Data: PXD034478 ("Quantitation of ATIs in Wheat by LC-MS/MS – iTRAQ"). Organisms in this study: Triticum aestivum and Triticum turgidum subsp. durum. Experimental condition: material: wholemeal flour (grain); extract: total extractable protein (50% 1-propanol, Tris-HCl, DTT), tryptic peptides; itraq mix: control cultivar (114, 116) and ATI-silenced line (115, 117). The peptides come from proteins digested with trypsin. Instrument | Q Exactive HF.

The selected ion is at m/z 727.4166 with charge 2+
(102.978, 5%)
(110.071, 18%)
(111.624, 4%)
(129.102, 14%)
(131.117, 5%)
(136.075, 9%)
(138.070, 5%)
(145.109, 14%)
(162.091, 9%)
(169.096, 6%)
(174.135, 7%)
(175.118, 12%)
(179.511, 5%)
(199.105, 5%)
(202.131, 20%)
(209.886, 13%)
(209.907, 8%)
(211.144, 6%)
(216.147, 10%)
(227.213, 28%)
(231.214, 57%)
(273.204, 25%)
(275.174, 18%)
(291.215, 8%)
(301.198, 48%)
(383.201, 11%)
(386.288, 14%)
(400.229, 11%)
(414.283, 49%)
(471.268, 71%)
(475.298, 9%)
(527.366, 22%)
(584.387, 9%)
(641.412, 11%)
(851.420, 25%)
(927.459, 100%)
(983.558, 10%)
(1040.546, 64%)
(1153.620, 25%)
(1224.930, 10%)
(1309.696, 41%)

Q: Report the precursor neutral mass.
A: Evaluating 2 × (m/z − 1.00728) gives 1452.819 Da.

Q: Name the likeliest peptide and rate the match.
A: [iTRAQ4plex]-GVLLGGVQDAPAGR, probability 99%

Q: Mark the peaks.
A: [(175.118, "y1"), (400.229, "y4"), (471.268, "y5"), (927.459, "y10"), (1040.546, "y11"), (1153.620, "y12"), (202.131, "b1"), (301.198, "b2"), (414.283, "b3"), (527.366, "b4"), (584.387, "b5"), (641.412, "b6"), (983.558, "b9"), (383.201, "y4-17"), (174.135, "a1"), (273.204, "a2"), (386.288, "a3"), (169.096, "int. AP"), (145.109, "intact tag")]